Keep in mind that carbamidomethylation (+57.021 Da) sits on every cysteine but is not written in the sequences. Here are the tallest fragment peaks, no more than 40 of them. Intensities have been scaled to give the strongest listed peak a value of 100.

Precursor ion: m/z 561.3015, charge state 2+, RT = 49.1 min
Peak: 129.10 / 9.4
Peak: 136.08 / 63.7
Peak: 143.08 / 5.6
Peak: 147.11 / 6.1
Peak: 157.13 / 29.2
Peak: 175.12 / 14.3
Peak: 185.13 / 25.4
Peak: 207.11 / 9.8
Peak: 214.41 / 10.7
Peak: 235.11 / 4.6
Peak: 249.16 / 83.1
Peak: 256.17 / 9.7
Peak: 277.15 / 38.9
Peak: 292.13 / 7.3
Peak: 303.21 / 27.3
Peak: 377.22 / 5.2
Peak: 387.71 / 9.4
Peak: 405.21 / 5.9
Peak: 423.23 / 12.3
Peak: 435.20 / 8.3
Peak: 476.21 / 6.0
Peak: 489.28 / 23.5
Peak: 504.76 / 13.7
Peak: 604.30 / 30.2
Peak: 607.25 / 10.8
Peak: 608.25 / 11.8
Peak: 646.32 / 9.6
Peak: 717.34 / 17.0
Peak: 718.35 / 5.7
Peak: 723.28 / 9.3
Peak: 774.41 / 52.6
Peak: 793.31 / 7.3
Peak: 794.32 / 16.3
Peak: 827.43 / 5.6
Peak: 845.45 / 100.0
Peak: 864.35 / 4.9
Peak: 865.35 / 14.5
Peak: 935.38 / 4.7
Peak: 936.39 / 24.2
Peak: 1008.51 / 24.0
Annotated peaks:
147.11: y1
303.21: y2
489.28: y4
604.30: y5
774.41: y7
387.71: y7 2+
845.45: y8
423.23: y8 2+
1008.51: y9
504.76: y9 2+
277.15: b2
405.21: b4
129.10: y1-H2O
827.43: y8-H2O
249.16: a2
377.22: a4
207.11: internal YA-CO
235.11: internal YA
292.13: internal YAG
136.08: imm Y
Top candidate: IYAGIDADRK 99%
Modified residues: none
Monoisotopic mass: 1120.5877 Da
Share of listed intensity explained: 68%
Bonds covered: 8 of 9
Order not fixed by the main ion series: A7-D8

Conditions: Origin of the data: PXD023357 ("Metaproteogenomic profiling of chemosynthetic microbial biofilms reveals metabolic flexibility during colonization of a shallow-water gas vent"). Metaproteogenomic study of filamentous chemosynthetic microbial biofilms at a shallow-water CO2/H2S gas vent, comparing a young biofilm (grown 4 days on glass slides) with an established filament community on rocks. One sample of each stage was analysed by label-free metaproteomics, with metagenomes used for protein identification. Experimental condition: organism: microbial mat metagenome (Epsilon- and Gammaproteobacteria); material: filamentous microbial biofilm; setting: shallow-water marine gas vent, about 3 m depth; extract: total protein, Laemmli buffer and urea, in-gel trypsin digest; method: label-free nanoLC-MS/MS, C18, Q Exactive HF, data-dependent acquisition. Protein cleavage by trypsin.